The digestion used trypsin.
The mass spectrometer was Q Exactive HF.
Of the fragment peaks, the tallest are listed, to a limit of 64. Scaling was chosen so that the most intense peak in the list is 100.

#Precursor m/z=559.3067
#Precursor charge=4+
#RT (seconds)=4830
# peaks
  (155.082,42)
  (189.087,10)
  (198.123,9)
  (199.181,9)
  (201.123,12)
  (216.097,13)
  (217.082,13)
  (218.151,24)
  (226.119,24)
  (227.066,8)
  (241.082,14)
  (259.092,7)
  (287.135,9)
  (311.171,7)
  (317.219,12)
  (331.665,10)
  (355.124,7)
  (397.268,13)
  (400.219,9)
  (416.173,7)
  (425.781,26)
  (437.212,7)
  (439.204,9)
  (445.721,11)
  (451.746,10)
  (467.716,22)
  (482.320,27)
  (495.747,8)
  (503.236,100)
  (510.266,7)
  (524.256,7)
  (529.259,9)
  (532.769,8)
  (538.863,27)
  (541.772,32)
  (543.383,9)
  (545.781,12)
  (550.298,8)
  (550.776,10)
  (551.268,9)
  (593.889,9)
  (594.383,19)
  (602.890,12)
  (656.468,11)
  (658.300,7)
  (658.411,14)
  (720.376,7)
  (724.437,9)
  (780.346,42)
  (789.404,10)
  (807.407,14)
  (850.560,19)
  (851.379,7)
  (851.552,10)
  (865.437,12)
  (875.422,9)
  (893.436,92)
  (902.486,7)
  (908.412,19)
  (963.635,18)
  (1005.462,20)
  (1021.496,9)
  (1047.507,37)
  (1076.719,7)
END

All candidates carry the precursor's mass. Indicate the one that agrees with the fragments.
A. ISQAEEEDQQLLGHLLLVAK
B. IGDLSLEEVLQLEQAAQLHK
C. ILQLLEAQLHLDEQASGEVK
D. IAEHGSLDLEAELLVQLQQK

(A)
How many b and y ions match? 17 for A, 0 for B, 0 for C and 1 for D.

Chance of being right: 99%
Marked peaks: 218.151 = y2+ | 317.219 = y3+ | 543.383 = y5+ | 656.468 = y6+ | 397.268 = y7++ | 850.560 = y8+ | 425.781 = y8++ | 963.635 = y9+ | 482.320 = y9++ | 1076.719 = y10+ | 538.863 = y10++ | 602.890 = y11++ | 724.437 = y13++ | 201.123 = b2+ | 400.219 = b4+ | 529.259 = b5+ | 658.300 = b6+ | 594.383 = y11-NH3++ | 658.411 = y12-NH3++ | 311.171 = b3-H2O+ | 287.135 = internal-SQA